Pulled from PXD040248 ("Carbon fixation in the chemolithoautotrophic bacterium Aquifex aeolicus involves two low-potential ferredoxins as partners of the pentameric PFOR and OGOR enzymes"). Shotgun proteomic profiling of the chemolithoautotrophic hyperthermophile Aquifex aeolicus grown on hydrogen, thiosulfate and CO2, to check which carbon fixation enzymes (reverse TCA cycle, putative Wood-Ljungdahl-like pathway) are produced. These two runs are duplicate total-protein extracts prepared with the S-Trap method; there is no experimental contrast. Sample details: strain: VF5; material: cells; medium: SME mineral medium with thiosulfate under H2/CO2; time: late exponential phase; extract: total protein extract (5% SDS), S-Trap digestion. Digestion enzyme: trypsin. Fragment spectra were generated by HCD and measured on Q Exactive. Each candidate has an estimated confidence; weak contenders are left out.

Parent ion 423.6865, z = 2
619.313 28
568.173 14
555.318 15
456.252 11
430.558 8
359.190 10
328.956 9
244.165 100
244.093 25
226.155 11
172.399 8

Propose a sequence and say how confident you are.
DQM[Oxidation]PDPK, near certain, 99%

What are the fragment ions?
- y2-H2O, 226.16
- b2, 244.09
- y2, 244.17
- y3, 359.19
- y4, 456.25

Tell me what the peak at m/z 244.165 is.
Peak at m/z 244.165, assigned y2: the last 2 residues (PK), charge 1+.

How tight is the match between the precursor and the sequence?
By calculation the m/z is 423.6867, which means an error of -0.6 ppm.